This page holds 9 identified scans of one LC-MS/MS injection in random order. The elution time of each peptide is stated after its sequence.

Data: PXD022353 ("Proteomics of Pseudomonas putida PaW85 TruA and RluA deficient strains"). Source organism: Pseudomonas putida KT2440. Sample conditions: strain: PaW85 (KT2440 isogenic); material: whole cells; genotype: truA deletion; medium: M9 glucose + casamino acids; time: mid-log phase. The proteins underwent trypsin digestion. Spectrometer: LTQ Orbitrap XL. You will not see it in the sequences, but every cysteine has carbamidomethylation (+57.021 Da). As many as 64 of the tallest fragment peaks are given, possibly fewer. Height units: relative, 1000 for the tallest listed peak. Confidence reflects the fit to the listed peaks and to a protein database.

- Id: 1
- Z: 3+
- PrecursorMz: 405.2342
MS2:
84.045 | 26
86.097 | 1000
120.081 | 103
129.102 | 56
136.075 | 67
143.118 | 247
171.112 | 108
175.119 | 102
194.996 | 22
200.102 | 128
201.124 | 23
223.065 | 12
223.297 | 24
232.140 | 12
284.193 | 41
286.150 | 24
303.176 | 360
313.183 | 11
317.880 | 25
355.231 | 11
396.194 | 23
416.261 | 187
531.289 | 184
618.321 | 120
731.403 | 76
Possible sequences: {"GLIAQLSDIAGR": "99%"}
Assignments: 175.119 is y1, 232.140 is y2, 303.176 is y3, 416.261 is y4, 531.289 is y5, 618.321 is y6, 731.403 is y7, 171.112 is b2, 284.193 is b3, 355.231 is b4, 286.150 is y3-NH3, 143.118 is a2, 200.102 is AQ internal, 201.124 is LS internal, 84.045 is imm(Q-NH3), 86.097 is imm(L/I)
Recorded at 179.0 min

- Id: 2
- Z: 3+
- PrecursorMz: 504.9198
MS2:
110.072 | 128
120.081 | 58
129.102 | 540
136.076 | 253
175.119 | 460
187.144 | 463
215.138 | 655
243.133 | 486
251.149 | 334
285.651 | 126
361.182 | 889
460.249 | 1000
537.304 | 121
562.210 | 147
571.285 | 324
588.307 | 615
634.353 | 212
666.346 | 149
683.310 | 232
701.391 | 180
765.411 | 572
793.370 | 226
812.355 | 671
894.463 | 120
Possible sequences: {"LHPDGYELQVGER": "99%"}
Assignments: 175.119 is y1, 361.182 is y3, 460.249 is y4, 588.307 is y5, 701.391 is y6, 251.149 is b2, 683.310 is b6, 812.355 is b7, 571.285 is y5-NH3, 285.651 is y5-H2O²⁺, 215.138 is EL-CO internal, 243.133 is EL internal, 562.210 is PDGYE internal, 110.072 is imm(H), 136.076 is imm(Y)
Recorded at 96.0 min

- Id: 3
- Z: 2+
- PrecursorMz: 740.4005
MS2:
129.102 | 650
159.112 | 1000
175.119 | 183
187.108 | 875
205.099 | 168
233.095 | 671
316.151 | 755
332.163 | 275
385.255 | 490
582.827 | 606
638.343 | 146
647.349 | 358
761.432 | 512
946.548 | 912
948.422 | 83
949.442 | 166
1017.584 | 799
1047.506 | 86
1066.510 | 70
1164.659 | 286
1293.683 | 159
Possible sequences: {"SVEFAGKYNVPLR": "99%"}
Assignments: 175.119 is y1, 385.255 is y3, 761.432 is y6, 946.548 is y8, 1017.584 is y9, 1164.659 is y10, 582.827 is y10²⁺, 1293.683 is y11, 647.349 is y11²⁺, 187.108 is b2, 316.151 is b3, 638.343 is y11-H2O²⁺, 159.112 is a2
Recorded at 121.4 min

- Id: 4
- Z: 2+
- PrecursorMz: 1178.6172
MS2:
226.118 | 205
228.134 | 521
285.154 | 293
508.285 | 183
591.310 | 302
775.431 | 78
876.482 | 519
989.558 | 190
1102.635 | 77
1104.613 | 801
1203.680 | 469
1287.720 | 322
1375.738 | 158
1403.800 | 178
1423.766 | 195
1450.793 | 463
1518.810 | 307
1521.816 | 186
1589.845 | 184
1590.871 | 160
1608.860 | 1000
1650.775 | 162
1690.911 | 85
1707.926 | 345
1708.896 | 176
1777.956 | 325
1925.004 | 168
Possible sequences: {"NLGFFSTADSLVANNLALAVYR": "99%"}
Assignments: 508.285 is y4, 1104.613 is y10, 1203.680 is y11, 1403.800 is y13, 1518.810 is y14, 1589.845 is y15, 1690.911 is y16, 1777.956 is y17, 1925.004 is y18, 228.134 is b2, 285.154 is b3
Recorded at 258.8 min

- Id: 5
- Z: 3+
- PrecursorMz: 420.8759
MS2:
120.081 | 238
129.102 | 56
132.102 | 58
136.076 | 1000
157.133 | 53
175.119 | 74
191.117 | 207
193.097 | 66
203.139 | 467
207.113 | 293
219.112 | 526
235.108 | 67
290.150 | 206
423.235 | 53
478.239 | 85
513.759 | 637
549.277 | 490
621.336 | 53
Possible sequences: {"YAAGGFRDFTR": "99%"}
Assignments: 175.119 is y1, 423.235 is y3, 478.239 is y8²⁺, 513.759 is y9²⁺, 549.277 is y10²⁺, 235.108 is b2, 207.113 is a2, 120.081 is imm(F), 136.076 is imm(Y)
Recorded at 98.8 min

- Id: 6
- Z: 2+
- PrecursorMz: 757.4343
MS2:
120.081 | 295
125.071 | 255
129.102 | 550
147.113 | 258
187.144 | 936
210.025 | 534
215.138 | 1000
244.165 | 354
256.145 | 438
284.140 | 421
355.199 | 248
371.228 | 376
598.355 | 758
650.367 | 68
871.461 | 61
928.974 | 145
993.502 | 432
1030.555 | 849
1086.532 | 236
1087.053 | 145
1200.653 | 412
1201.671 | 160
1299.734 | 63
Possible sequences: {"TLVGIGFLDPEKPK": "99%"}
Assignments: 147.113 is y1, 244.165 is y2, 598.355 is y5, 1030.555 is y9, 1200.653 is y11, 1299.734 is y12, 650.367 is y12²⁺, 215.138 is b2, 371.228 is b4, 129.102 is y1-H2O, 187.144 is a2, 355.199 is PEK internal, 120.081 is imm(F)
Recorded at 167.3 min

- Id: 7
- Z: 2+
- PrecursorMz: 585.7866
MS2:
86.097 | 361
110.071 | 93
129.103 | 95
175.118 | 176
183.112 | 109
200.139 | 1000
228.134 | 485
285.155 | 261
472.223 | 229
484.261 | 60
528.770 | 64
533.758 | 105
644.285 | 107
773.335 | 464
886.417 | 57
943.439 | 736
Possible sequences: {"NLGIECHTAR": "99%"}
Assignments: 175.118 is y1, 484.261 is y4, 644.285 is y5, 773.335 is y6, 886.417 is y7, 943.439 is y8, 472.223 is y8²⁺, 528.770 is y9²⁺, 228.134 is b2, 285.155 is b3, 200.139 is a2, 86.097 is imm(L/I), 110.071 is imm(H)
Recorded at 50.2 min

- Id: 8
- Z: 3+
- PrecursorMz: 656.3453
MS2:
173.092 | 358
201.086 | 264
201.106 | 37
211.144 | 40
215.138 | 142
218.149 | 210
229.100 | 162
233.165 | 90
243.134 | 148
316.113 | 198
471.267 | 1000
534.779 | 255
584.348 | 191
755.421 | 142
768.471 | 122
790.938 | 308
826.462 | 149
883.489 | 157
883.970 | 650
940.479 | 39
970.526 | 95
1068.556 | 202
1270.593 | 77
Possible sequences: {"AEDAAEDRILDALLPQAR": "99%"}
Assignments: 471.267 is y4, 584.348 is y5, 768.471 is y7, 883.489 is y8, 755.421 is y13²⁺, 790.938 is y14²⁺, 826.462 is y15²⁺, 883.970 is y16²⁺, 201.086 is b2, 316.113 is b3, 1270.593 is b12, 173.092 is a2, 211.144 is LP internal
Recorded at 202.7 min

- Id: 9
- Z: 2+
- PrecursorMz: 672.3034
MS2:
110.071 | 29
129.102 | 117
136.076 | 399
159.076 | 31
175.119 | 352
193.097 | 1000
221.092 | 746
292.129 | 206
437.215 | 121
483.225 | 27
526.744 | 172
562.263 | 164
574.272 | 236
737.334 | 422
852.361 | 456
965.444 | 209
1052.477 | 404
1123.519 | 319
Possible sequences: {"GYASLDYHFDR": "99%"}
Assignments: 175.119 is y1, 437.215 is y3, 574.272 is y4, 737.334 is y5, 852.361 is y6, 965.444 is y7, 483.225 is y7²⁺, 1052.477 is y8, 526.744 is y8²⁺, 1123.519 is y9, 562.263 is y9²⁺, 221.092 is b2, 292.129 is b3, 193.097 is a2, 159.076 is AS internal, 110.071 is imm(H), 136.076 is imm(Y)
Recorded at 118.6 min